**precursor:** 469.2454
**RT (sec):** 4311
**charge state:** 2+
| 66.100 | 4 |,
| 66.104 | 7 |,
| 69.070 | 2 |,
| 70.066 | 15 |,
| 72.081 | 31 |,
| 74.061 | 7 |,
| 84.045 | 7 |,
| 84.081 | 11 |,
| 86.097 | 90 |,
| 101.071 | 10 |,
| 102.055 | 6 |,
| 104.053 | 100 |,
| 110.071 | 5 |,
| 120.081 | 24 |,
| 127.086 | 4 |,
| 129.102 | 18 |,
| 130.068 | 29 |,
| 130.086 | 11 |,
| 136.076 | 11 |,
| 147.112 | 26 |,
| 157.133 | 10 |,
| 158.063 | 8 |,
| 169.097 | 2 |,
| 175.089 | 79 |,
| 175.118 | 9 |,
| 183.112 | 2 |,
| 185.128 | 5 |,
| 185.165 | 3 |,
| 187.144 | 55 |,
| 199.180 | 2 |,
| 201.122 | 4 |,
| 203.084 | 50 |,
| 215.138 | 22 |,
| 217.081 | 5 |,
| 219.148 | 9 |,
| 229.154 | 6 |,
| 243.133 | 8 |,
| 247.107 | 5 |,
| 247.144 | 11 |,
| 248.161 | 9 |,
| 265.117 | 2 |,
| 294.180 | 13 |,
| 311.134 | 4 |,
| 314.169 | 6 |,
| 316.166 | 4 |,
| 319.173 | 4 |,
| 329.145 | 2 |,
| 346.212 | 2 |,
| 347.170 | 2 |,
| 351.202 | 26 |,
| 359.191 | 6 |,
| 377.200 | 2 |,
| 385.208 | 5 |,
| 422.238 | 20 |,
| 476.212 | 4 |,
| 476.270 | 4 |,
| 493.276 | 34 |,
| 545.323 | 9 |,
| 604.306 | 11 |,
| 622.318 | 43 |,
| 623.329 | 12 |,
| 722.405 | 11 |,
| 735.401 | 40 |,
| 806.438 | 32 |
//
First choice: MAIEAAGFK (99%)
Modifications: none; Theoretical neutral mass: 936.4739 Da; Precursor mass error: +2.5 ppm; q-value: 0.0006; Protein match: Calpain-1 catalytic subunit (Capn1, O35350); Taxon: Mus musculus; Neutral mass: 936.476 Da
Fragment ions: {"84.05": "imm(E-H2O)", "84.08": "imm(K-NH3)", "86.10": "imm(L/I)", "102.06": "imm(E)", "104.05": "imm(M)", "120.08": "imm(F)", "129.10": "y1-H2O", "130.09": "y1-NH3", "147.11": "y1", "157.13": "internal AI-CO", "175.09": "a2", "185.13": "internal AI", "203.08": "b2", "215.14": "internal IE-CO", "243.13": "internal IE", "247.14": "y5²⁺", "294.18": "y2", "314.17": "internal AIE", "316.17": "b3", "329.15": "internal EAAG", "347.17": "internal AAGF", "351.20": "y3", "385.21": "internal AIEA", "422.24": "y4", "493.28": "y5", "604.31": "y6-H2O", "622.32": "y6", "735.40": "y7", "806.44": "y8"}

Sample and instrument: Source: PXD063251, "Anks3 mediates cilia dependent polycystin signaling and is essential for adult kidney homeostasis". Organism(s): Mus musculus. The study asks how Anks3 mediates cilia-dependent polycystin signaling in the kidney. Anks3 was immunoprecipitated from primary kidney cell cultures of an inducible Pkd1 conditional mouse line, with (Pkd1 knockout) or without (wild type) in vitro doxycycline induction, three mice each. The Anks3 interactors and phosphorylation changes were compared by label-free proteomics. Experimental condition: strain: Pkd1 flox/flox; Pax8rtTA; TetOCre; material: primary kidney cell culture; extract: anti-Anks3 immunoprecipitate, 75 kDa gel band. enzyme=trypsin. The instrument was Q Exactive Plus.